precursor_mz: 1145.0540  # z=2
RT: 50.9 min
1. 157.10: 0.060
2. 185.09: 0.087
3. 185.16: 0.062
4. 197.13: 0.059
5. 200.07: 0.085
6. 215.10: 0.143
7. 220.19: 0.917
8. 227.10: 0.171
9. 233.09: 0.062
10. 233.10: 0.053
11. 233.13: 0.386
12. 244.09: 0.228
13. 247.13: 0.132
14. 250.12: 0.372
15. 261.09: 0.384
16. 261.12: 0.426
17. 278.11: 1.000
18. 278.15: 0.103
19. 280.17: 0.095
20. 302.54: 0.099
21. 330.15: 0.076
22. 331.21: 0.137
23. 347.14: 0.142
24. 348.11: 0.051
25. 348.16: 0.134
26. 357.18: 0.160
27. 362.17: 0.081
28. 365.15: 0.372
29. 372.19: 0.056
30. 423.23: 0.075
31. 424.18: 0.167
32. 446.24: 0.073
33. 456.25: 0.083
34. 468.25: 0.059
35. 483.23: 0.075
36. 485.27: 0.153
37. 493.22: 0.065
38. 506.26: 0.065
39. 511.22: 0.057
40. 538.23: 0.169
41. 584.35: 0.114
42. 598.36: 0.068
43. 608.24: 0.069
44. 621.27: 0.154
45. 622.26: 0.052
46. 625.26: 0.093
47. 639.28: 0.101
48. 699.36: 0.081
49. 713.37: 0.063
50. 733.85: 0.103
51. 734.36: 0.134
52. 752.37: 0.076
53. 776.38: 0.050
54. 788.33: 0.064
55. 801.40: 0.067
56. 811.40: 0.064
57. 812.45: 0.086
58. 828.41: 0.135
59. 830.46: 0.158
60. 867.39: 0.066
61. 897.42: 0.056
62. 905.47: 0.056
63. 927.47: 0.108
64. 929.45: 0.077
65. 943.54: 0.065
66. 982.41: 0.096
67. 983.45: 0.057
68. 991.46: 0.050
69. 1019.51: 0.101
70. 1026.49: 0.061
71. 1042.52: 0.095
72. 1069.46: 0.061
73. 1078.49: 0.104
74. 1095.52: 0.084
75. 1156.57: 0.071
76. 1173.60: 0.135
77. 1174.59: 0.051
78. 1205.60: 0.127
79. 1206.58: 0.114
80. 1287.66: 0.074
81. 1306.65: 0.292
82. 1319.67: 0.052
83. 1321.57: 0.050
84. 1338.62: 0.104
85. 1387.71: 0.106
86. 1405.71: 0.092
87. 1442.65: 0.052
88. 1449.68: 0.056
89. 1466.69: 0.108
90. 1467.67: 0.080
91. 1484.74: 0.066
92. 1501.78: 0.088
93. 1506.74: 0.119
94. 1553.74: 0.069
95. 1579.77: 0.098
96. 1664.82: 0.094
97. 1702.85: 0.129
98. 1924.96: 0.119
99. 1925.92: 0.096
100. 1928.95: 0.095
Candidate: NYSPYYNTIDDLKDQIVDL
Posterior probability: 99%
Modified residues: none
Chemical formula: C103H153N23O36
Calculated monoisotopic mass: 2288.0849 Da
Matched intensity: 37%
Cleavages seen: 8 of 18
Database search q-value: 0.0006
Species: Homo sapiens
Observed mass: 2288.093 Da
Peptide ends: one end was not made by the enzyme
Labelled peaks: 247.13 [y2], 250.12 [a2], 261.09 [b2-NH3], 278.11 [b2], 330.15 [int(YSP-H2O)], 347.14 [b3-H2O], 348.11 [b3-NH3], 348.16 [int(YSP)], 357.18 [int(DQI)], 365.15 [b3], 372.19 [int(KDQ)], 424.18 [int(PYY)], 456.25 [int(DQIV)], 485.27 [int(LKDQ)], 511.22 [int(YSPY)], 538.23 [int(PYYN)], 608.24 [b5-NH3], 625.26 [b5], 788.33 [b6], 812.45 [y7-H2O], 830.46 [y7], 943.54 [y8], 1156.57 [y10-NH3], 1173.60 [y10], 1484.74 [y13-NH3], 1501.78 [y13], 1664.82 [y14], 1924.96 [y16], 1925.92 [b16-H2O]

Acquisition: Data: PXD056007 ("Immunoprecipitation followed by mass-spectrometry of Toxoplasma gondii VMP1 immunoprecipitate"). Sample organism: Toxoplasma gondii RH. The sample: strain: RH TIR1; material: tachyzoites grown in human foreskin fibroblasts; genotype: parental (RHTIR1); treatment: no auxin (IAA); time: 48 h post-infection; extract: anti-HA immunoprecipitate. Protease used: trypsin. Instrument: Q Exactive HF, HCD.